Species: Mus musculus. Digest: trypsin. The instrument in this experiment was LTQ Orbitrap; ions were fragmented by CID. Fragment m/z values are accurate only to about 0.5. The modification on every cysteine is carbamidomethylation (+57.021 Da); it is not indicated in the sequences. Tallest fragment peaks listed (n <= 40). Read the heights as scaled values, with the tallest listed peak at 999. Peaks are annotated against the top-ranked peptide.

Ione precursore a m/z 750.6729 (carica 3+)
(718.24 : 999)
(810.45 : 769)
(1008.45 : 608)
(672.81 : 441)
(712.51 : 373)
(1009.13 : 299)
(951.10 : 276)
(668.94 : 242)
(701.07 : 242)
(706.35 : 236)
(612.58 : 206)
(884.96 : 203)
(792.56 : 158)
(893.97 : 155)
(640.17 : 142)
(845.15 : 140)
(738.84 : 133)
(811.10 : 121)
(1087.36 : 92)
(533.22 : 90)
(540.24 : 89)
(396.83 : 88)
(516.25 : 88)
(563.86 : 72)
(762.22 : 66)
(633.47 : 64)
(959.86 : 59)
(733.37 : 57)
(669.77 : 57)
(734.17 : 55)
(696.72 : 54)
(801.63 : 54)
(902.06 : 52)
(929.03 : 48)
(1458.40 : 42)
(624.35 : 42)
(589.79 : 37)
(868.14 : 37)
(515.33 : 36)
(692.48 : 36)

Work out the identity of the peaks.
precursor-H3PO4+++	718.24
y16++	810.45
y19++	1008.45
y19+++	672.81
y18++	951.10
y13++	668.94
y12++	612.58
y17-H2O++	884.96
y7	792.56
y17++	893.97
y19-H3PO4+++	640.17
y17-H3PO4++	845.15
b5-H3PO4	533.22
y10++	540.24
y7++	396.83
y17-H3PO4+++	563.86
y15++	762.22
y19-H3PO4++	959.86
y14++	733.37
y16-H2O++	801.63
y18-H3PO4++	902.06
b14	1458.40
b13-H3PO4++	624.35

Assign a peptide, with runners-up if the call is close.
1. SFDNS[Phospho]PGELGSSSLPTAGYKR, 99%